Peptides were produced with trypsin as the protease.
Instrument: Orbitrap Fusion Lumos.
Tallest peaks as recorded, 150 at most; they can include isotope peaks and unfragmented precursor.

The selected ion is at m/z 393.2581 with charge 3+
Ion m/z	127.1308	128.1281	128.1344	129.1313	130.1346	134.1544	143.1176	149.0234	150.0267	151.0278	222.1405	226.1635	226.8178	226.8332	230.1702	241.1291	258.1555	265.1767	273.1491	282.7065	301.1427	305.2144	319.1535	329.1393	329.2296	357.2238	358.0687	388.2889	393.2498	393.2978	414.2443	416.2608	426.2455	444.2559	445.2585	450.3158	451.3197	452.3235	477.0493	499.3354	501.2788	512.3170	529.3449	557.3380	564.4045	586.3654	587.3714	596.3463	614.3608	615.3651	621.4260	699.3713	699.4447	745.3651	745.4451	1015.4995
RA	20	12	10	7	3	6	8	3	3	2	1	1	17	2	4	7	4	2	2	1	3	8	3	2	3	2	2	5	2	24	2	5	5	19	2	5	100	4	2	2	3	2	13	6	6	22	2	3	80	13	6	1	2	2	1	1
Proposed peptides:
  TRVSLGLK[TMTpro], very high
Modified residues: a TMTpro tag on K8; Elemental formula: C46[13C]7H97N13[15N]2O14; Calculated mass: 1176.7515 Da; Mass error: +0.8 ppm; Bonds covered: 6 of 7; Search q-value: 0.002; Measured neutral mass: 1176.752 Da; Residues whose order the peaks leave open: T1-R2
Matched peaks: 127.1308 is tag reporter; 128.1281 is tag reporter; 128.1344 is tag reporter; 129.1313 is tag reporter; 130.1346 is tag reporter; 134.1544 is tag reporter; 226.1635 is y_1^2; 241.1291 is b_2-NH3; 258.1555 is b_2; 282.7065 is y_2^2; 305.2144 is cleaved tag; 329.2296 is a_3; 357.2238 is b_3; 416.2608 is a_4; 426.2455 is b_4-H2O; 444.2559 is b_4; 445.2585 is b_4 13C; 451.3197 is y_1; 452.3235 is y_1 13C; 529.3449 is a_5; 557.3380 is b_5; 564.4045 is y_2; 586.3654 is a_6; 587.3714 is a_6 13C; 596.3463 is b_6-H2O; 614.3608 is b_6; 615.3651 is b_6 13C; 621.4260 is y_3